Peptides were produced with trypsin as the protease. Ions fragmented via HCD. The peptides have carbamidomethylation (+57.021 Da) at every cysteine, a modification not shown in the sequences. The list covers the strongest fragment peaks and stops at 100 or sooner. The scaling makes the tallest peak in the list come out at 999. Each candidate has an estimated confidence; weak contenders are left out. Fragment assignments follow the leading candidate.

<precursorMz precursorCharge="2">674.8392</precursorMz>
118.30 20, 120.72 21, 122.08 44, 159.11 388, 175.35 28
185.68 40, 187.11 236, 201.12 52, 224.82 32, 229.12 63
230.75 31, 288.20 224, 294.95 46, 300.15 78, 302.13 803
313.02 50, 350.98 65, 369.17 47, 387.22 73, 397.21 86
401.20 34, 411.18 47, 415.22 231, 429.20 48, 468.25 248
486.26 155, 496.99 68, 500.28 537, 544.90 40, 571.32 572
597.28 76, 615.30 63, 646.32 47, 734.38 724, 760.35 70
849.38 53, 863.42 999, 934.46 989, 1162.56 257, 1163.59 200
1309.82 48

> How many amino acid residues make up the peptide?
Length: 12 residues.

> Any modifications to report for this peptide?
Yes, as follows: deamidation on N10.

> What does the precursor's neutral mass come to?
1347.664 Da, found by subtracting 1.00728 from the m/z and multiplying the difference by 2.

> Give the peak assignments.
{"288.20": "y2 +LR", "500.28": "y4 +PN[Deamidated]", "571.32": "y5 +A", "734.38": "y6 +Y", "863.42": "y7 +E", "934.46": "y8 +A", "1162.56": "y10 +DL", "187.11": "b2 +SV", "302.13": "b3 +D", "415.22": "b4 +L", "486.26": "b5 +A", "615.30": "b6 +E", "397.21": "b4-H2O", "468.25": "b5-H2O", "597.28": "b6-H2O", "760.35": "b7-H2O", "159.11": "a2", "387.22": "a4", "201.12": "int. DL-CO", "229.12": "int. DL", "300.15": "int. DLA", "429.20": "int. DLAE"}

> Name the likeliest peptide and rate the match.
SVDLAEYAPN[Deamidated]LR
Assignment confidence: confident, 99%

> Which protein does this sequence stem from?
Liprin-beta-1 (PPFIBP1, Q86W92), residues 818 to 829 (other genes whose proteins hold it: 1).

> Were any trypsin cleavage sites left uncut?
Missed sites: 0.

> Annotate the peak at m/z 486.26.
The peak at m/z 486.26 is assigned to b5, which represents the first 5 residues (SVDLA), charge 1+.